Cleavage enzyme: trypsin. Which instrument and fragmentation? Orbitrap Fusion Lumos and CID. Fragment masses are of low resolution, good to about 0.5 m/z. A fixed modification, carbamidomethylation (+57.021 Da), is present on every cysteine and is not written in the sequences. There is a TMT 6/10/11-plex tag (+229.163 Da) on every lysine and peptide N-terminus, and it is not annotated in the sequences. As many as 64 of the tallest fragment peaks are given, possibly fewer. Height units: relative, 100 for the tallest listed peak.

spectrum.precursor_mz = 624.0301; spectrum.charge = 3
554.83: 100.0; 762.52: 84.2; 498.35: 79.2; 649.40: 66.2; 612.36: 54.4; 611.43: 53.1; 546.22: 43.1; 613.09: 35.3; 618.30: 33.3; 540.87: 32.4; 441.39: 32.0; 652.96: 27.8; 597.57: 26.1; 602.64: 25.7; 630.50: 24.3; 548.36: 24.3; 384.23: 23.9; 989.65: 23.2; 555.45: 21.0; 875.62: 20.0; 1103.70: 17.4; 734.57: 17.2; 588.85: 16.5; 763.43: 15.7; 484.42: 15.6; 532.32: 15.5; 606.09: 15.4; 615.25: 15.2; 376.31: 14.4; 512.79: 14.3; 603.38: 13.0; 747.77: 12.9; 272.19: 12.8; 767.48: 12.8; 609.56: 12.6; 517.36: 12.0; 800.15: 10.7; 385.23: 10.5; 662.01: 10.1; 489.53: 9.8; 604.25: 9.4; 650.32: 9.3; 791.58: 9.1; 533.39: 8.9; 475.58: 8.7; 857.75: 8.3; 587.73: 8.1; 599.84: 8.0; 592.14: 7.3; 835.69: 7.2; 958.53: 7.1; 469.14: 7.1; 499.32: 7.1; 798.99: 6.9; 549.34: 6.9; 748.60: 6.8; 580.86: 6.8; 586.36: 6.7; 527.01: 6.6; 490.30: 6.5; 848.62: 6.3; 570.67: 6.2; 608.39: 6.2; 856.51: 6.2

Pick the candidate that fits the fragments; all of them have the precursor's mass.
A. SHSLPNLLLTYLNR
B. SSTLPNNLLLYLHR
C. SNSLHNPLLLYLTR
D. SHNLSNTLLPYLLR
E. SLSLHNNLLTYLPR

E, sequence SLSLHNNLLTYLPR.

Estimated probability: 0.99
Annotation: 272.19 [y2]; 548.36 [y4]; 649.40 [y5]; 762.52 [y6]; 875.62 [y7]; 989.65 [y8]; 1103.70 [y9]; 517.36 [b3]; 630.50 [b4]; 767.48 [b5]; 384.23 [b5(2+)]; 441.39 [b6(2+)]; 498.35 [b7(2+)]; 554.83 [b8(2+)]; 611.43 [b9(2+)]; 662.01 [b10(2+)]; 800.15 [b12(2+)]; 848.62 [b13(2+)]; 602.64 [b9-H2O(2+)]; 652.96 [b10-H2O(2+)]; 734.57 [b11-H2O(2+)]; 489.53 [b7-H2O(2+) or a3]; 618.30 [prec-H2O(3+)]; 549.34 [y4 iso1]; 650.32 [y5 iso1]; 763.43 [y6 iso1]